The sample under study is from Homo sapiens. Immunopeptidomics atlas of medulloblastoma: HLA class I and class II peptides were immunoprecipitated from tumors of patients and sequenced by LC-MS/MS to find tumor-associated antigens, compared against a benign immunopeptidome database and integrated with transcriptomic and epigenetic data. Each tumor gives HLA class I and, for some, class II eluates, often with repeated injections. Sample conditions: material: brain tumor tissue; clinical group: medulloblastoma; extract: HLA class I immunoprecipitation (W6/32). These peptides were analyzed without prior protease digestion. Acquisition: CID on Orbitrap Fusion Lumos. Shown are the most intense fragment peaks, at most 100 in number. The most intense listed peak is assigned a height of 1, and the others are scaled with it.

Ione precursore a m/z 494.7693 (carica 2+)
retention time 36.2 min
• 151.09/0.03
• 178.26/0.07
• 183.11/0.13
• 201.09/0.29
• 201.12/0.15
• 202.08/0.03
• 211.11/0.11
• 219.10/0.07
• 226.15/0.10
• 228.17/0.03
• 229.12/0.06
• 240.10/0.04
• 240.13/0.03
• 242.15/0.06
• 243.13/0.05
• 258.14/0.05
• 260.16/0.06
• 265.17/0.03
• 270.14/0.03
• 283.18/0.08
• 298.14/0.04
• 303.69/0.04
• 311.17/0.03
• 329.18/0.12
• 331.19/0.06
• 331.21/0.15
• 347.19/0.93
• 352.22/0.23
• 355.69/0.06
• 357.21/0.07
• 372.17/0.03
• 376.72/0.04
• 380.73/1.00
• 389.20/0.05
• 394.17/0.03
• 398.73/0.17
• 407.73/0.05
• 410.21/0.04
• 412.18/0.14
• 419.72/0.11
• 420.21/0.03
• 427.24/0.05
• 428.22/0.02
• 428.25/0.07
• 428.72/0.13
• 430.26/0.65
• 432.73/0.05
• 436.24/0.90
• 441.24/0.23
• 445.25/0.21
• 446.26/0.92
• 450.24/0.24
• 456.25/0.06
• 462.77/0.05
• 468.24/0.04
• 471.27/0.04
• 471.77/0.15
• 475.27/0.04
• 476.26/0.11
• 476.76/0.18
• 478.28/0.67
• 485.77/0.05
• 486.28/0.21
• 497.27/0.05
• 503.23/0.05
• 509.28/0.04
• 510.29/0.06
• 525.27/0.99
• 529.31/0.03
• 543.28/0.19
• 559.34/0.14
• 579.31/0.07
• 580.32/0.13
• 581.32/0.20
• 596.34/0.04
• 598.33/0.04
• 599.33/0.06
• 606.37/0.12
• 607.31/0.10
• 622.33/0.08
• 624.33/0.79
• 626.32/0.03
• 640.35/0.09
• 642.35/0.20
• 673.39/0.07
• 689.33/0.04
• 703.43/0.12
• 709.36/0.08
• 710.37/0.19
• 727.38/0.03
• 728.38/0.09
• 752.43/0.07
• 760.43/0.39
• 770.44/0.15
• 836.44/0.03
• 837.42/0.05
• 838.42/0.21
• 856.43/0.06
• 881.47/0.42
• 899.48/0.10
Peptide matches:
  EVSNIVKEA	99%
Chemical formula: C42H73N11O16; Calculated mass: 987.5237 Da; Explained intensity: 46%; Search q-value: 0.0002; Taxon: Homo sapiens; Neutral mass: 987.524 Da
Assigned peaks: {"201.09": "y2-18", "201.12": "a2", "202.08": "int(SN)", "211.11": "b2-18", "219.10": "y2", "228.17": "int(VK)", "229.12": "b2", "240.13": "int(KE-18)", "258.14": "int(KE)", "298.14": "b3-18", "329.18": "y3-18", "347.19": "y3", "357.21": "int(VKE)", "376.72": "b7-18^2+", "412.18": "b4-18", "428.25": "y4-18", "441.24": "b8-18^2+", "446.26": "y4", "450.24": "b8^2+", "525.27": "b5-18", "543.28": "b5", "559.34": "y5", "624.33": "b6-18", "642.35": "b6", "673.39": "y6", "752.43": "b7-18", "760.43": "y7", "770.44": "b7", "881.47": "b8-18", "899.48": "b8"}